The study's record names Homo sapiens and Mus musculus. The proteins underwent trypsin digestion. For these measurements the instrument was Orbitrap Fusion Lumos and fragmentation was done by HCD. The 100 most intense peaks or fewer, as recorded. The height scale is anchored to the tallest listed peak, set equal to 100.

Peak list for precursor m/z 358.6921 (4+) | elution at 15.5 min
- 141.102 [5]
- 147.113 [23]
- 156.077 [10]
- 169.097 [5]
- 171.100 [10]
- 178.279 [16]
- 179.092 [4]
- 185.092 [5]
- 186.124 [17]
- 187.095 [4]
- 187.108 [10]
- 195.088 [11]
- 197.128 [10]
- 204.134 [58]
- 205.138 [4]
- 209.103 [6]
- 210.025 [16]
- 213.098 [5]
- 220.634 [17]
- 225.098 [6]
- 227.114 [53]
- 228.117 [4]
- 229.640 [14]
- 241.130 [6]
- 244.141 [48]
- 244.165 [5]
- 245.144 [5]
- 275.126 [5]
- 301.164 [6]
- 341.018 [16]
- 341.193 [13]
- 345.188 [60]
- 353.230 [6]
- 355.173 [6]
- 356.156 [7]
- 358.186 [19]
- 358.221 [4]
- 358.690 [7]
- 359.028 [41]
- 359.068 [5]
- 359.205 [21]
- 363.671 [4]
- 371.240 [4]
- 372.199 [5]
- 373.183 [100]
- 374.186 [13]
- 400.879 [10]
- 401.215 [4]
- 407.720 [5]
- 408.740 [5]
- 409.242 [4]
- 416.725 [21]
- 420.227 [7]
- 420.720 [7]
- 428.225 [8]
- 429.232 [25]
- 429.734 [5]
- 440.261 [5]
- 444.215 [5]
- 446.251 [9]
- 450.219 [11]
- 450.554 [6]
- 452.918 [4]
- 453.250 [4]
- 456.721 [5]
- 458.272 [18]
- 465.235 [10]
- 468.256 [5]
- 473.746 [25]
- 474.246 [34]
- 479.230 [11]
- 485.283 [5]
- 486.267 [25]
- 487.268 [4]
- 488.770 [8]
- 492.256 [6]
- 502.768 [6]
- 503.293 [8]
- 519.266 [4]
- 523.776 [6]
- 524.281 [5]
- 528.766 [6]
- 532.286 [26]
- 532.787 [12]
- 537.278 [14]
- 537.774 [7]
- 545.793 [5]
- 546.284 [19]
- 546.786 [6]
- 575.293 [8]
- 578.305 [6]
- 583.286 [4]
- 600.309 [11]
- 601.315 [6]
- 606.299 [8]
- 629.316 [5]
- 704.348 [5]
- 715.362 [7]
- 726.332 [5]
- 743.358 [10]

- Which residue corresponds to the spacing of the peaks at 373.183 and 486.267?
  The gap is 113.084, which matches leucine or isoleucine (L/I), residue mass 113.084.

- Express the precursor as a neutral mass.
  Mass (neutral) 1430.739 Da, computed as (m/z − 1.00728) × 4.

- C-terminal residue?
  Lysine, i.e. K.

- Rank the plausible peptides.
  SRELNTRFSHGK
Confidence: 99%

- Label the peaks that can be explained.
  147.113 -> y1 | 204.134 -> y2 | 341.193 -> y3 | 171.100 -> y3^2+ | 428.225 -> y4 | 575.293 -> y5 | 416.725 -> y7^2+ | 473.746 -> y8^2+ | 244.141 -> b2 | 373.183 -> b3 | 187.095 -> b3^2+ | 486.267 -> b4 | 600.309 -> b5 | 429.232 -> b7^2+ | 502.768 -> b8^2+ | 546.284 -> b9^2+ | 186.124 -> y2-H2O | 187.108 -> y2-NH3 | 407.720 -> y7-H2O^2+ | 465.235 -> y8-NH3^2+ | 227.114 -> b2-NH3 | 355.173 -> b3-H2O | 356.156 -> b3-NH3 | 468.256 -> b4-H2O | 583.286 -> b5-NH3 | 420.227 -> b7-H2O^2+ | 420.720 -> b7-NH3^2+ | 537.278 -> b9-H2O^2+ | 606.299 -> b10-NH3^2+ | 345.188 -> a3 | 458.272 -> a4 | 358.690 -> precursor^4+ | 195.088 -> int. HG | 225.098 -> int. SH | 372.199 -> int. NTR | 485.283 -> int. LNTR | 492.256 -> int. TRFS | 519.266 -> int. NTRF | 205.138 -> y2 13C | 228.117 -> b2-NH3 13C | 245.144 -> b2 13C | 374.186 -> b3 13C | 429.734 -> b7^2+ 13C | 487.268 -> b4 13C | 546.786 -> b9^2+ 13C | 601.315 -> b5 13C

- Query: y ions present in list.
  y1, y2, y3, y4, y5, y7 and y8.

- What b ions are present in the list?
  b2, b3, b4, b5, b7, b8 and b9.

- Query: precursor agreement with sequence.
  Theoretical m/z 358.6917; mass error +1.0 ppm.

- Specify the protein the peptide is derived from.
  GPALPP motifs-containing protein 1 (GPALPP1, Q8IXQ4, Homo sapiens), residues 324 to 335; the same sequence is also encoded elsewhere (other genes: 1).